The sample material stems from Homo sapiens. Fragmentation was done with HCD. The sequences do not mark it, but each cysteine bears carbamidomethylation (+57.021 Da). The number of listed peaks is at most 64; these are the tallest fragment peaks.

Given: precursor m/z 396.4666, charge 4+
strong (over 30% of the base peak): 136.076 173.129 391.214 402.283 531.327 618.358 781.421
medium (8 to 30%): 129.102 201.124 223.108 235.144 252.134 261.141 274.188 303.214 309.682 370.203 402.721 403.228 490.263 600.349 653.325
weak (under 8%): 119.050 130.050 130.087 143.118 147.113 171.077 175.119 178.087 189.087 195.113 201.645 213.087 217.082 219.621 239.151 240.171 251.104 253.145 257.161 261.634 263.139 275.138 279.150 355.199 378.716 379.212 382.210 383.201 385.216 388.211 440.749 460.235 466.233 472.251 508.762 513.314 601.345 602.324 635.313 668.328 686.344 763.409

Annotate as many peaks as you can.
129.10 is b2++, 130.09 is y1-NH3, 136.08 is imm. Y, 147.11 is y1, 173.13 is internal TV-CO, 189.09 is internal DT-CO, 201.12 is internal TV, 201.65 is y3++, 217.08 is internal DT, 223.11 is internal YS-CO, 235.14 is internal VY-CO, 240.17 is b2-NH3, 251.10 is internal YS, 257.16 is y4-H2O++, 263.14 is internal VY, 303.21 is y2, 309.68 is y5++, 355.20 is b3-NH3, 382.21 is y6-H2O++, 391.21 is y6++, 402.28 is y3, 440.75 is y7++, 472.25 is internal SEVR, 513.31 is y4-H2O, 531.33 is y4, 600.35 is y5-H2O, 618.36 is y5, 763.41 is y6-H2O, 781.42 is y6

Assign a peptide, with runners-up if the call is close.
KKDTETVYSEVRK, probability 99%